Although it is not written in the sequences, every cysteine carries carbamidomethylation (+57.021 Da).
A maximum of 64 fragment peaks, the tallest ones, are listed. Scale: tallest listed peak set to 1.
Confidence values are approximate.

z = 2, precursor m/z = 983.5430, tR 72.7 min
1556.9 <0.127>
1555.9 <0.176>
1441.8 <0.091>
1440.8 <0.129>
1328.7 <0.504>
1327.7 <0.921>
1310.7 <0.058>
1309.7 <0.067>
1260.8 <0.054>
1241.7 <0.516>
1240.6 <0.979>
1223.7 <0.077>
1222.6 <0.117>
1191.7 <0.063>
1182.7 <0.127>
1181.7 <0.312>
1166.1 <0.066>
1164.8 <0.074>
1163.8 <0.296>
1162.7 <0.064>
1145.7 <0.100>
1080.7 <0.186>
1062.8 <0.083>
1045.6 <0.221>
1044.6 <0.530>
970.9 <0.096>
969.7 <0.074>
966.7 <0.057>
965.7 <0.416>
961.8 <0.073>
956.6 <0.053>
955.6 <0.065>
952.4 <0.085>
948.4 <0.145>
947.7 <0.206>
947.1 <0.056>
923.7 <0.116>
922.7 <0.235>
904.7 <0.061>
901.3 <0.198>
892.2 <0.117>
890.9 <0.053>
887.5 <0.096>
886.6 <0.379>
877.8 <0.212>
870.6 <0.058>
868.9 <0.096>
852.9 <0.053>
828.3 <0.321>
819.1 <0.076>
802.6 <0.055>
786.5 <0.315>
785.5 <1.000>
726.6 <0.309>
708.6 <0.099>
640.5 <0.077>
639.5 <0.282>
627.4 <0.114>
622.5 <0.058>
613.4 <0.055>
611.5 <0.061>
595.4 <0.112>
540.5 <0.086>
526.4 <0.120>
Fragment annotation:
b5 526.4
a6 611.5
y6-H2O 613.4
b6 639.5
b6+i 640.5
b7-H2O 708.6
b7 726.6
y8 785.5
y8+i 786.5
y17-H2O^2 819.1
y17^2 828.3
y18^2 877.8
y9 886.6
y9+i 887.5
b19^2 901.3
b9-H2O 904.7
b9 922.7
b9+i 923.7
b10-H2O 961.8
y10-H2O 969.7
y11 1044.6
y11+i 1045.6
b11-H2O 1062.8
b11 1080.7
b12-H2O 1163.8
b12 1181.7
b12+i 1182.7
y13 1240.6
y13+i 1241.7
b13-H2O 1260.8
y14-H2O 1309.7
y14-H2O+i 1310.7
y14 1327.7
y14+i 1328.7
y15 1440.8
y15+i 1441.8
y16 1555.9
y16+i 1556.9
Assignment: LVVVDISPVGTTPGSHIGAF, probability 99%
Theoretical neutral mass: 1965.0571 Da
Error: +7.3 ppm
Backbone bonds with an ion: 10 of 19
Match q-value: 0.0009
Protein match: sn-1-specific diacylglycerol lipase ABHD11 (Abhd11, Q8K4F5)
Organism: Mus musculus
Observed mass: 1965.071 Da
Specificity: one end was not made by the enzyme
Stretches of unproven order: L1-V2, P8-V9, G10-T11, P13-A19

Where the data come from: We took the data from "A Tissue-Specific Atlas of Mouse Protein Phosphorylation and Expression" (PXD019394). Source organism: Mus musculus. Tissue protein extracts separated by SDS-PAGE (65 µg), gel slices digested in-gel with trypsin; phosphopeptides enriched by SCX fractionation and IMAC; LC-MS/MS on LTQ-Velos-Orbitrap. Conditions of this sample: run type: fraction series; material: brain; extract: whole proteome, in-gel tryptic digest; fraction: 10. Digestion protease: trypsin. The experiment used CID for fragmentation. Low-resolution MS/MS; allow 0.5 m/z on fragment masses.